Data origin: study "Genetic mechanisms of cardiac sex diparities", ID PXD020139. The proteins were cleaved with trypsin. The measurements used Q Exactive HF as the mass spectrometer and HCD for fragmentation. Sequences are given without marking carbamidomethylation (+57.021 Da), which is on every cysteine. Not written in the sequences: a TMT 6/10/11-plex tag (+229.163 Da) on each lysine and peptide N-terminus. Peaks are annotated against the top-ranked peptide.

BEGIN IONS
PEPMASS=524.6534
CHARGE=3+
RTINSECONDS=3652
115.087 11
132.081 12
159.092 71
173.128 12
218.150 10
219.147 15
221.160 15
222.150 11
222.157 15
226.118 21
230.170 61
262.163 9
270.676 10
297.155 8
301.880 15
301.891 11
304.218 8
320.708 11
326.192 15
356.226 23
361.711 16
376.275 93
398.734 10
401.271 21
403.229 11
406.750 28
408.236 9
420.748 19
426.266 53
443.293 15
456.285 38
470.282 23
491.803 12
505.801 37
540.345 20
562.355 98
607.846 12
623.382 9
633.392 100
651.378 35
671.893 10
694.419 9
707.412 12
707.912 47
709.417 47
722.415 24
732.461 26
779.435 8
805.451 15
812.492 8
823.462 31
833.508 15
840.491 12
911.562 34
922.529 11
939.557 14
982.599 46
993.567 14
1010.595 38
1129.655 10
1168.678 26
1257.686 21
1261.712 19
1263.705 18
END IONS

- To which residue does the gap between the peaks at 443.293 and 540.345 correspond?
  Observed 97.052, residue mass 97.053, matched to proline (P).

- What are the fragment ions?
  376.275: y1, 562.355: y2, 633.392: y3, 732.461: y4, 833.508: y5, 1129.655: y8, 443.293: b2, 222.150: b2^2, 540.345: b3, 270.676: b3^2, 840.491: b6, 420.748: b6^2, 939.557: b7, 470.282: b7^2, 1010.595: b8, 505.801: b8^2, 426.266: b2-NH3, 262.163: b3-NH3^2, 651.378: b4-NH3, 326.192: b4-NH3^2, 722.415: b5-NH3, 361.711: b5-NH3^2, 823.462: b6-NH3, 922.529: b7-NH3, 993.567: b8-NH3, 812.492: a6, 911.562: a7, 982.599: a8, 226.118: int. PQ, 297.155: int. PQA, 159.092: W immonium, 230.170: cleaved tag

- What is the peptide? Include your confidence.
  GRPQATVAWK
Probability correct: 99%

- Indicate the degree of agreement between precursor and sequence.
  The calculated m/z equals 524.6523; accordingly, the error equals +2.2 ppm.

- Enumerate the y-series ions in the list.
  y1, y2, y3, y4, y5 and y8.